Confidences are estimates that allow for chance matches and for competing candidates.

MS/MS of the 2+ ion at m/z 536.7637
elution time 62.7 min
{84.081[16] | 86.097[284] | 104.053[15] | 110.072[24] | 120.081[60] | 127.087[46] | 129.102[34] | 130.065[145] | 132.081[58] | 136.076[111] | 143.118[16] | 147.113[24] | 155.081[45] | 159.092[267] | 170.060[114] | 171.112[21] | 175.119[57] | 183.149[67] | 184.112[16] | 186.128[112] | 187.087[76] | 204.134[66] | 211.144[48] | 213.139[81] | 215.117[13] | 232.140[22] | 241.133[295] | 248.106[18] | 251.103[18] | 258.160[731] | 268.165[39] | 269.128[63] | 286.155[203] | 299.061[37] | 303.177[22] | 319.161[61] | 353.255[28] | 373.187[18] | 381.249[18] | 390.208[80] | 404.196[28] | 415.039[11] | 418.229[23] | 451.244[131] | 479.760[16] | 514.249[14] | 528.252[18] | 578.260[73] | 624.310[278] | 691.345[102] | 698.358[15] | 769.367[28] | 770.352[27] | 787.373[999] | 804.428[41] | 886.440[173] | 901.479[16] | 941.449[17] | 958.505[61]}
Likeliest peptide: WVYSFSAGR
How sure: confident
Other possibilities: nothing close
Modifications: none
Molecular formula: C51H69N13O13
Monoisotopic mass: 1071.5138 Da
Error: -0.9 ppm
Share of listed intensity explained: 56%
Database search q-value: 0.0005
Measured neutral mass: 1071.513 Da
Assigned peaks:
m/z 120.081: Imm-F
m/z 136.076: Imm-Y
m/z 159.092: Imm-W
m/z 175.119: y1
m/z 215.117: y2-NH3
m/z 232.140: y2
m/z 251.103: int. YS
m/z 258.160: a2
m/z 286.155: b2
m/z 303.177: y3
m/z 373.187: y4-NH3
m/z 390.208: y4
m/z 528.252: prec-NH3(2+)
m/z 624.310: y6
m/z 769.367: y7-H2O
m/z 770.352: b6
m/z 787.373: y7
m/z 886.440: y8

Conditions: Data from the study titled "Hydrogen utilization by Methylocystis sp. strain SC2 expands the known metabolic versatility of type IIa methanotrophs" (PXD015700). organism=Methylocystis hydrogenophila. The study tests whether the type IIa methanotroph Methylocystis sp. strain SC2 can use hydrogen together with methane to raise biomass and protein yield. Cultures were grown at different CH4/O2 ratios with or without added H2, and their proteomes were compared by label-free proteomics. Conditions of this sample: strain: SC2; material: cells. Cleaved with trypsin. The instrument in this experiment was Q Exactive.